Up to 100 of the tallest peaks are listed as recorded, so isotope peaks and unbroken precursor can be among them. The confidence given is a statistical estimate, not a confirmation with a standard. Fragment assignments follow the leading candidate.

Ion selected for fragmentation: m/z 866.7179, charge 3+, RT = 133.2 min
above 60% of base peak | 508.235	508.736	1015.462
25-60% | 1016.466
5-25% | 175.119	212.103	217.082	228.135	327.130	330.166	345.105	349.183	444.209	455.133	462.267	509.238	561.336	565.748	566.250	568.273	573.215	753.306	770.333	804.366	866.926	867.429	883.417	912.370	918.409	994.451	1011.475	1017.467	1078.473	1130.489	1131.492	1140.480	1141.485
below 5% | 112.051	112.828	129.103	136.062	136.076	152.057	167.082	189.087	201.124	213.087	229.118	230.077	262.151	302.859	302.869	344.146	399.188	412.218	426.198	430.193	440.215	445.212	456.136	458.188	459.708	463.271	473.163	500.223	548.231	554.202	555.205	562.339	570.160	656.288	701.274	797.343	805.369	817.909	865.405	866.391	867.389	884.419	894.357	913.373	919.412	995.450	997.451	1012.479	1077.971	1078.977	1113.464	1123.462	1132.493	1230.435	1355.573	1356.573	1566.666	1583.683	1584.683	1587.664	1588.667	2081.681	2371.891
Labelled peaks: 175.119 (y1 +R); 262.151 (y2 +S); 349.183 (y3 +S); 462.267 (y4 +L); 561.336 (y5 +V); 804.366 (y6 +Y(ph)); 918.409 (y7 +N); 459.708 (y7++); 1015.462 (y8 +P); 508.235 (y8++); 1130.489 (y9 +D); 565.748 (y9++); 1587.664 (y14); 1077.971 (y19++); 217.082 (b2 +TD); 330.166 (b3 +L); 444.209 (b4 +N); 656.288 (b6 +PD); 770.333 (b7 +N); 883.417 (b8 +L); 1011.475 (b9 +Q); 1355.573 (b13); 1583.683 (b15 +LD); 997.451 (y8-H2O); 1113.464 (y9-NH3); 426.198 (b4-H2O); 753.306 (b7-NH3); 994.451 (b9-NH3); 1566.666 (b15-NH3); 189.087 (a2); 201.124 (int. LS); 212.103 (int. NP); 213.087 (int. PD); 228.135 (int. LN); 229.118 (int. DL); 230.077 (int. DN); 327.130 (int. NPD); 344.146 (int. DDL); 345.105 (int. GGDD); 440.215 (int. DLNP); 455.133 (int. PNY(ph)); 554.202 (int. PNY(ph)V); 568.273 (int. PDNLQ); 570.160 (int. DPNY(ph)); 136.076 (imm Y); 445.212 (b4 M+1); 463.271 (y4 M+1); 508.736 (y8++ M+1); 509.238 (y8++ M+2); 562.339 (y5 M+1); 566.250 (y9++ M+1); 805.369 (y6 M+1); 884.419 (b8 M+1); 919.412 (y7 M+1); 995.450 (b9-NH3 M+1); 1012.479 (b9 M+1); 1016.466 (y8 M+1); 1017.467 (y8 M+2); 1131.492 (y9 M+1); 1132.493 (y9 M+2); 1356.573 (b13 M+1); 1584.683 (b15 M+1); 1588.667 (y14 M+1)
Suggested sequence: TDLNPDNLQGGDDLDPNY(ph)VLSSR (99%)
PTMs: phosphorylation on Y18 | Formula: C105H165N30O45P | Calculated monoisotopic mass: 2597.1283 Da | Mass error: +1.4 ppm | Cleavages seen: 17 of 22 | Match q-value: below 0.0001 | Protein's organism: Homo sapiens

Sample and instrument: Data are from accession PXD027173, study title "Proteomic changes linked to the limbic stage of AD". The material is from Homo sapiens. The sample: material: brain tissue, entorhinal cortex; clinical group: Alzheimer's disease (Braak stage III-IV); extract: Fe(III)-IMAC phosphopeptide enrichment. The sample was digested using trypsin. Spectra were recorded on Q Exactive HF using HCD fragmentation.